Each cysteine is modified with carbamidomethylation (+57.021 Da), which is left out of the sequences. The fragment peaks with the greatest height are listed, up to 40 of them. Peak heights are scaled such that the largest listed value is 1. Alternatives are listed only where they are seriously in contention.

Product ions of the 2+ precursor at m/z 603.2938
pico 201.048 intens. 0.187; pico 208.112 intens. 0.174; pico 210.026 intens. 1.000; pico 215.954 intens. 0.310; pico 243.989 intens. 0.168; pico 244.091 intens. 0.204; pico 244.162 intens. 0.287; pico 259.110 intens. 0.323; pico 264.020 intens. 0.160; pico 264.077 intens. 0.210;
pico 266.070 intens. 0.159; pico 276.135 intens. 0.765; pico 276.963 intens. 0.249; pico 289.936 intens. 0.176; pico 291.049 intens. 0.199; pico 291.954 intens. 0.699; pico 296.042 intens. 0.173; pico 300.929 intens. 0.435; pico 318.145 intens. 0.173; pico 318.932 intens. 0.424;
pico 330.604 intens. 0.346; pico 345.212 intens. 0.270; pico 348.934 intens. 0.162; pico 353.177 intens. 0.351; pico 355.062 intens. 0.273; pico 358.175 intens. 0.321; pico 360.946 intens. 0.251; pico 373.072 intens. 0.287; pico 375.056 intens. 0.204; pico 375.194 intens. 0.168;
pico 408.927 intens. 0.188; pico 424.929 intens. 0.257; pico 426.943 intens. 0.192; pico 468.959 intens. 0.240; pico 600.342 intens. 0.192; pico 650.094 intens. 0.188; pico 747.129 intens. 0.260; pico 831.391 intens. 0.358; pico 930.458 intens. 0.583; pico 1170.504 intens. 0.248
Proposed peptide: FQVQENDTPK
ID confidence: probable, 90%
Monoisotopic mass: 1204.5724 Da; Explained intensity: 25%; Cleavages seen: 4 of 9; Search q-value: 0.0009; Species: Saccharomyces cerevisiae; Precursor neutral mass: 1204.573 Da; Stretches of unproven order: F1-Q2, Q4-D7, P9-K10
Fragment ions: y2 244.16 | b2-NH3 259.11 | b2 276.14 | y3 345.21 | b3-NH3 358.18 | y7 831.39 | y8 930.46

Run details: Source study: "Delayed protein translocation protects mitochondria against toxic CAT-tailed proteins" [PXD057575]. Sample organism: Saccharomyces cerevisiae. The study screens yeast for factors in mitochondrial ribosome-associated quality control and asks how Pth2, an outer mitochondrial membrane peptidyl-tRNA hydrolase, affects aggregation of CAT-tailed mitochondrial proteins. Sample conditions: material: cells; treatment: GFP-Trap pull-down of NS-mtGFP; medium: SLac-Ura with 0.5% galactose; time: 20 h growth; extract: on-bead tryptic digest. Proteolysis: trypsin. Instrument: impact II. Fragment m/z values are singly charged equivalents where a charge could be assigned, and as recorded otherwise.